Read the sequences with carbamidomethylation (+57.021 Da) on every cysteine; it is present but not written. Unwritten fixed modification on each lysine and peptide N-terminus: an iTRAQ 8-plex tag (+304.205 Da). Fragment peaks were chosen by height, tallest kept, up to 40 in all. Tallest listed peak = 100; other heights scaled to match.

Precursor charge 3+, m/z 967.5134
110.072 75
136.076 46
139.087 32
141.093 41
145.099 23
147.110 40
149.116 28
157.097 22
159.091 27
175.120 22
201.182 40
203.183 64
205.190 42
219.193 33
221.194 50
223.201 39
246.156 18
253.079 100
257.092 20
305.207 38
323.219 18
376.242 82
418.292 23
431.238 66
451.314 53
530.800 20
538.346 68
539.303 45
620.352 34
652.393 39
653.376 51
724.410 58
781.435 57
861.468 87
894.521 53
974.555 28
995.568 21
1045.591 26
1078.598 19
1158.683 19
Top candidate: AYIEITTMEDDGVLAIHAN[Deamidated]SK
Posterior probability: 0.99
Lower-ranked matches: n/a
Modified residues: deamidation on N19 | Molecular formula: C113[13C]14H206N30[15N]2O42S | Calculated mass: 2899.5098 Da | Error: +2.9 ppm | Explained intensity: 55% | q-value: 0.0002 | Neutral mass: 2899.518 Da
Fragment assignments: 451.31 -> y(1), 538.35 -> y(2), 653.38 -> y(3), 724.41 -> y(4), 861.47 -> y(5), 431.24 -> y(5)++, 974.56 -> y(6), 1045.59 -> y(7), 1158.68 -> y(8), 376.24 -> b(1), 539.30 -> b(2), 652.39 -> b(3), 781.44 -> b(4), 894.52 -> b(5), 995.57 -> b(6), 1078.60 -> b(7)-H2O, 157.10 -> GV internal, 110.07 -> H immonium, 136.08 -> Y immonium

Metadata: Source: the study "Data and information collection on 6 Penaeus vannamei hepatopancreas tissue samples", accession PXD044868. Sample species: Penaeus vannamei. Enzyme: trypsin. MS/MS acquired on Q Exactive HF.